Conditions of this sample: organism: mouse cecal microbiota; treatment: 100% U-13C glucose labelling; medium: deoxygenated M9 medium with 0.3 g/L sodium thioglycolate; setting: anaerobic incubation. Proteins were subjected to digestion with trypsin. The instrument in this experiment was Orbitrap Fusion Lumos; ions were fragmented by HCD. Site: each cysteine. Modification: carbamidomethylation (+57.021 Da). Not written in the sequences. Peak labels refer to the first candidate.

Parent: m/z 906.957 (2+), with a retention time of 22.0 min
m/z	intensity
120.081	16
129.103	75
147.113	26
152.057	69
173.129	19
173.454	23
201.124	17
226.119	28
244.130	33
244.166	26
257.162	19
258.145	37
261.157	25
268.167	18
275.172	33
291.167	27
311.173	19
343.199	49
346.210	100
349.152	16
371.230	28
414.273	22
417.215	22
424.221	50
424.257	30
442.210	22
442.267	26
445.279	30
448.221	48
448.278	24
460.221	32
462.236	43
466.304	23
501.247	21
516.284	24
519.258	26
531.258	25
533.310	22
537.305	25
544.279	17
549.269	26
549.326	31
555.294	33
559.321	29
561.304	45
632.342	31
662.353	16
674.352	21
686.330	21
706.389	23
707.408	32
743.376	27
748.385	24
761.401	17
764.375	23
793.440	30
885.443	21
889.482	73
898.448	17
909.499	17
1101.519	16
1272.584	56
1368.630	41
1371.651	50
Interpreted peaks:
m/z 129.103: y1-H2O
m/z 147.113: y1
m/z 268.167: b3-H2O
m/z 291.167: y3
m/z 343.199: b4
m/z 371.230: internal TIGV
m/z 414.273: a5
m/z 424.257: b5-H2O
m/z 442.267: b5
m/z 686.330: y13++
m/z 748.385: y7
m/z 764.375: y15++
m/z 885.443: y8
m/z 898.448: prec-NH3++
m/z 1101.519: y10
m/z 1272.584: y12
m/z 1371.651: y13
Top hit: ATIGVVGNSEHSLEQSGK
Confidence: high, 99%
Alternatives: none found
Modifications: none
Monoisotopic mass: 1811.9014 Da
Explained intensity: 27%
Cleavages seen: 9 of 17
Precursor neutral mass: 1811.899 Da